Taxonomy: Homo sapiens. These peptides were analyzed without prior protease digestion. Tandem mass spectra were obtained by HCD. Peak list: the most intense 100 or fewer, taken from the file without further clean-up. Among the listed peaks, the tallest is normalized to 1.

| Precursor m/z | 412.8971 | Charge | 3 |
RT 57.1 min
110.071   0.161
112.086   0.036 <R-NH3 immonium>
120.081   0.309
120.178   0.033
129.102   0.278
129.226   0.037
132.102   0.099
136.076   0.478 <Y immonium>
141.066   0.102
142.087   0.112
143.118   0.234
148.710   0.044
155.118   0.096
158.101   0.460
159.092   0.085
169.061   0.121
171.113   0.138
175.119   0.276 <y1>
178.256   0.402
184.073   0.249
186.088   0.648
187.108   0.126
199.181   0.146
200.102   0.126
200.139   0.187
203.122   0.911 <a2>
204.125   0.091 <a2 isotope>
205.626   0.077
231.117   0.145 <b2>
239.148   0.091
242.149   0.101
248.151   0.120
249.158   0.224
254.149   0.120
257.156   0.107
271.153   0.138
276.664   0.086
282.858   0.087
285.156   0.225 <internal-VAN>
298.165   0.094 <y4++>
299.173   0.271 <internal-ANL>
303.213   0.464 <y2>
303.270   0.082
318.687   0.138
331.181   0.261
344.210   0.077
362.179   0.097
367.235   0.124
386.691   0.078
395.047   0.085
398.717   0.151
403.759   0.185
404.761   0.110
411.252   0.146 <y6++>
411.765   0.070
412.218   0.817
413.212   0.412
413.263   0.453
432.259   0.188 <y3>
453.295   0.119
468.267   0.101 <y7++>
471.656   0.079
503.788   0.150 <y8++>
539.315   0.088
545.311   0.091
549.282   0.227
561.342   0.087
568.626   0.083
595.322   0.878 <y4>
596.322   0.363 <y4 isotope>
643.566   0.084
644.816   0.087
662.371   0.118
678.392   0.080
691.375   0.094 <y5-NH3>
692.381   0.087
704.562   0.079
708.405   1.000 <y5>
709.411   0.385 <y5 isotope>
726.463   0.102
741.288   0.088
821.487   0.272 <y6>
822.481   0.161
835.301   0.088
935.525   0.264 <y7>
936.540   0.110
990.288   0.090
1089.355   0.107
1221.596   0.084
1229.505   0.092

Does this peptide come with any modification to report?
The answer is no.

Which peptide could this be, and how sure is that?
MVANLLYEKR
Assignment confidence: very high, 99%

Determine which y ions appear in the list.
y1, y2, y3, y4, y5, y6, y7 and y8.

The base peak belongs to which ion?
Peak at m/z 708.405, assigned y5: the last 5 residues (LYEKR), charge 1+.

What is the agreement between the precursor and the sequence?
theoretical_mz=412.8972; error=-0.1 ppm.